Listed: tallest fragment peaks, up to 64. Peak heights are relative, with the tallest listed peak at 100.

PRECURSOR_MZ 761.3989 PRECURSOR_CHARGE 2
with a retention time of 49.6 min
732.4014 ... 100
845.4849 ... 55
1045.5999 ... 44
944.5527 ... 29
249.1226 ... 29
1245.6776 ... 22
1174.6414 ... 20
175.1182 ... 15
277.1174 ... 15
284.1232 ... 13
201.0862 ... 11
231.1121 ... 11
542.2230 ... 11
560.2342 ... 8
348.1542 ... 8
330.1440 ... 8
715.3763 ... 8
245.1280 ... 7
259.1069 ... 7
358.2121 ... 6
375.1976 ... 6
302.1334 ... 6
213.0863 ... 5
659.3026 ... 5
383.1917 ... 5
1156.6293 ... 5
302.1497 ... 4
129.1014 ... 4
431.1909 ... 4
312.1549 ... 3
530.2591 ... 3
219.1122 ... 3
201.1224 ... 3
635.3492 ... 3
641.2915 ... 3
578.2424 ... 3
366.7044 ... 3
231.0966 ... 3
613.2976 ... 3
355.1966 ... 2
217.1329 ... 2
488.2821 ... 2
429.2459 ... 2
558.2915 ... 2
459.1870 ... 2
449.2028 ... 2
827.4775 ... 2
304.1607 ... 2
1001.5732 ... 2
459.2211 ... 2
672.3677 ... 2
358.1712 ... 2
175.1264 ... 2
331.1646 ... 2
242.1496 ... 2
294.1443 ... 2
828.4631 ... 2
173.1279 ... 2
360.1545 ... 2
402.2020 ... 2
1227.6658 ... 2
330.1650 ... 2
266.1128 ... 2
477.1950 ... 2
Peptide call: EFAETVIPFIAER (99%)
Modified residues: none
Chemical formula: C71H108N16O21
Precursor mass error: -2.8 ppm
Bonds covered: 11 of 12
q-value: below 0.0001
Species: Flavobacterium johnsoniae
Marked peaks: internal-TV-CO = 173.1279, y1+ = 175.1182, internal-AE = 201.0862, internal-TV = 201.1224, internal-ET-H2O = 213.0863, internal-PF-CO = 217.1329, internal-FA = 219.1122, internal-ET = 231.0966, internal-PF = 245.1280, a2+ = 249.1226, b2-H2O+ = 259.1069, b2+ = 277.1174, internal-AET-H2O = 284.1232, internal-AET = 302.1334, y2+ = 304.1607, internal-ETV-H2O = 312.1549, b3-H2O+ = 330.1440, internal-ETV = 330.1650, b3+ = 348.1542, y3-NH3+ = 358.1712, internal-IPF = 358.2121, y6++ = 366.7044, y3+ = 375.1976, internal-PFIA = 429.2459, a4+ = 449.2028, b4-H2O+ = 459.1870, b4+ = 477.1950, y4+ = 488.2821, internal-PFIAE = 558.2915, b5-H2O+ = 560.2342, b5+ = 578.2424, y5+ = 635.3492, b6-H2O+ = 659.3026, y6-NH3+ = 715.3763, y6+ = 732.4014, y7-H2O+ = 827.4775, y7-NH3+ = 828.4631, y7+ = 845.4849, y8+ = 944.5527, y9+ = 1045.5999, y10-H2O+ = 1156.6293, y10+ = 1174.6414, y11-H2O+ = 1227.6658, y11+ = 1245.6776

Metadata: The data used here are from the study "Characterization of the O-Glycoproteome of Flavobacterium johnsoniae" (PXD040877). This sample is of Flavobacterium johnsoniae UW101 origin. The sample: strain: UW101; extract: SDS-PAGE gel bands, trypsin digest. Protease used: trypsin. MS used: Orbitrap Fusion Lumos.